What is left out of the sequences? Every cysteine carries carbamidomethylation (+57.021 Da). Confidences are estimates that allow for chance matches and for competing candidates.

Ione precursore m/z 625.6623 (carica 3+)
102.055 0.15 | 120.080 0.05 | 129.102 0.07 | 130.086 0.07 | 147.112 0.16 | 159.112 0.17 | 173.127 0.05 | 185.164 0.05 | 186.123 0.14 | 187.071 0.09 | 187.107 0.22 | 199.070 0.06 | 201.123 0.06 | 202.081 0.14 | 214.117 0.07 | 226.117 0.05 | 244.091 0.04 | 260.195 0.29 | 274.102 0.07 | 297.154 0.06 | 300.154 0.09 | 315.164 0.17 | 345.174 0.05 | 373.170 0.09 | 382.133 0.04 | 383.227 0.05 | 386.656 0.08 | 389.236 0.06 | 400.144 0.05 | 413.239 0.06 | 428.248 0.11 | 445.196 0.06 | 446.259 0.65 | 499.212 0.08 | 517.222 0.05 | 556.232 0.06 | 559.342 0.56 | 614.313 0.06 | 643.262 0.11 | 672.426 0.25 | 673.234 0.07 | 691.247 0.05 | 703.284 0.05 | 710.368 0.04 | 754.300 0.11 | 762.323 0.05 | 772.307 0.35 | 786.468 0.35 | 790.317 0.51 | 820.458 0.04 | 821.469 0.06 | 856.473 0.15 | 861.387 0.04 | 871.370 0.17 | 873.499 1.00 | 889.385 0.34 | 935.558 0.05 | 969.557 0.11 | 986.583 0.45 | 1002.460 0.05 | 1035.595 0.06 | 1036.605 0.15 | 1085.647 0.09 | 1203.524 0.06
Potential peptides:
1. VSGEGSGSEVLSNLIGELK (99%)
Chemical formula: C79H135N21O31 | Theoretical neutral mass: 1873.9633 Da | Error: +1.0 ppm | Share of listed intensity explained: 84% | Bond coverage: 13 of 18 | Measured neutral mass: 1873.965 Da
Identified fragments:
102.055 0.15 Imm-E | 120.080 0.05 unknown | 129.102 0.07 y_1-H2O | 130.086 0.07 y_1-NH3 | 147.112 0.16 y_1 | 159.112 0.17 a_2 | 173.127 0.05 internal-LS-CO | 185.164 0.05 unknown | 186.123 0.14 unknown | 187.071 0.09 internal-GE | 187.107 0.22 b_2 | 199.070 0.06 unknown | 201.123 0.06 internal-LS | 202.081 0.14 internal-SN | 214.117 0.07 unknown | 226.117 0.05 b_3-H2O | 244.091 0.04 internal-GEG | 260.195 0.29 y_2 | 274.102 0.07 internal-SGE | 297.154 0.06 internal-LSN-H2O | 300.154 0.09 internal-IGE | 315.164 0.17 internal-LSN | 345.174 0.05 a_4 | 373.170 0.09 b_4 | 382.133 0.04 unknown | 383.227 0.05 unknown | 386.656 0.08 unknown | 389.236 0.06 y_3 | 400.144 0.05 unknown | 413.239 0.06 internal-LIGE | 428.248 0.11 y_4-H2O | 445.196 0.06 unknown | 446.259 0.65 y_4 | 499.212 0.08 b_6-H2O | 517.222 0.05 b_6 | 556.232 0.06 b_7-H2O | 559.342 0.56 y_5 | 614.313 0.06 unknown | 643.262 0.11 b_8-H2O | 672.426 0.25 y_6 | 673.234 0.07 unknown | 691.247 0.05 unknown | 703.284 0.05 unknown | 710.368 0.04 unknown | 754.300 0.11 unknown | 762.323 0.05 a_9 | 772.307 0.35 b_9-H2O | 786.468 0.35 y_7 | 790.317 0.51 b_9 | 820.458 0.04 unknown | 821.469 0.06 unknown | 856.473 0.15 y_8-NH3 | 861.387 0.04 a_10 | 871.370 0.17 b_10-H2O | 873.499 1.00 y_8 | 889.385 0.34 b_10 | 935.558 0.05 unknown | 969.557 0.11 y_9-NH3 | 986.583 0.45 y_9 | 1002.460 0.05 b_11 | 1035.595 0.06 unknown | 1036.605 0.15 unknown | 1085.647 0.09 y_10 | 1203.524 0.06 unknown

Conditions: Species: Marchantia polymorpha. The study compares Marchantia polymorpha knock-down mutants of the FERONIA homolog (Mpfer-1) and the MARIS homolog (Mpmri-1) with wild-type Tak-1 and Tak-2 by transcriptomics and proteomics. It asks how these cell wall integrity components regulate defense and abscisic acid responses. The sample: run type: fraction series; material: thallus with rhizoids; pooled conditions: Tak-1, Tak-2, Mpfer-1, Mpmri-1; extract: strong cation exchange fractionation; fraction: SCX fraction 7. Enzyme: trypsin. Instrument = Q Exactive Plus; fragmentation = HCD.